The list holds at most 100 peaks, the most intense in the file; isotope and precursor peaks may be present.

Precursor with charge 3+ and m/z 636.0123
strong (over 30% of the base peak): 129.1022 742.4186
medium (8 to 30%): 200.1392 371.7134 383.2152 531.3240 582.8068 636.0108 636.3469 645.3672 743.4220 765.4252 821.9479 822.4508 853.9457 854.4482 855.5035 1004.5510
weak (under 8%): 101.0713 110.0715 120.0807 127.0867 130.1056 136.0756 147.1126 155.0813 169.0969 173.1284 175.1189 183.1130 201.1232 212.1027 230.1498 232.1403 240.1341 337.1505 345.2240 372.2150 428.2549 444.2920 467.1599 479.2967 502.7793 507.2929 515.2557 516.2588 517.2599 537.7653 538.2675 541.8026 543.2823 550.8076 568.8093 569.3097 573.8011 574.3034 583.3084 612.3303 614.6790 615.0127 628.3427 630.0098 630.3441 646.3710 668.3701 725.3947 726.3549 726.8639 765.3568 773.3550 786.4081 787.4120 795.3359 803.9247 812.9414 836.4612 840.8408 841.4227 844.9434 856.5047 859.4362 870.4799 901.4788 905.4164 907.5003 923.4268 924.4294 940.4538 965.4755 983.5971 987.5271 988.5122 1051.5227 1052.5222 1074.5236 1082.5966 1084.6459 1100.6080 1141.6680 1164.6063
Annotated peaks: {"175.1189": "y1 +R", "232.1403": "y2 +G", "345.2240": "y3 +L", "444.2920": "y4 +V", "531.3240": "y5 +S", "645.3672": "y6 +N", "742.4186": "y7 +P", "371.7134": "y7^2", "855.5035": "y8 +L", "428.2549": "y8^2", "983.5971": "y9 +K", "1084.6459": "y10 +T", "1141.6680": "y11 +G", "853.9457": "y15^2", "612.3303": "y16^3 +K", "200.1392": "b2 +AK", "765.3568": "b6", "923.4268": "b8 +GT", "1051.5227": "b9 +K", "1164.6063": "b10 +L", "582.8068": "b10^2", "628.3427": "y6-17", "725.3947": "y7-17", "821.9479": "y15-64^2", "844.9434": "y15-18^2", "183.1130": "b2-17", "905.4164": "b8-18", "987.5271": "b9-64", "517.2599": "b9-18^2", "1100.6080": "b10-64", "573.8011": "b10-18^2", "614.6790": "parent-64^3", "630.0098": "parent-18^3", "636.0108": "parent^3", "212.1027": "internal PN", "230.1498": "internal KT", "467.1599": "internal TW(diox)M(ox)", "372.2150": "y7^2 iso1", "574.3034": "b10-18^2 iso1", "583.3084": "b10^2 iso1", "615.0127": "parent-64^3 iso1", "630.3441": "parent-18^3 iso1", "636.3469": "parent^3 iso1", "646.3710": "y6 iso1", "743.4220": "y7 iso1", "822.4508": "y15-64^2 iso1", "854.4482": "y15^2 iso1", "856.5047": "y8 iso1", "924.4294": "b8 iso1", "1052.5222": "b9 iso1"}
Sequences that fit:
1. AKTW(diox)M(ox)VGTKLPNSVLGR	90%
Modified residues: dioxidation on W4 and oxidation on M5
Elemental formula: C83H140N24O25S
Calculated monoisotopic mass: 1905.0142 Da
Share of listed intensity explained: 62%
Cleavages seen: 13 of 16
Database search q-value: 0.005
Protein: EH domain-containing protein 2 (EHD2, Q9NZN4)
Protein positions: 472-488
Protein's organism: Homo sapiens
Observed mass: 1905.015 Da
Order not fixed by the main ion series: T3-V6

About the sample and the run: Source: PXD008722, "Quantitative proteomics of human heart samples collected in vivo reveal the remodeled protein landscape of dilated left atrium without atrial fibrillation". In terms of species, the sample is from Homo sapiens. Digestion protease: trypsin. The fragmentation method was HCD, and the measurements were made on Q Exactive.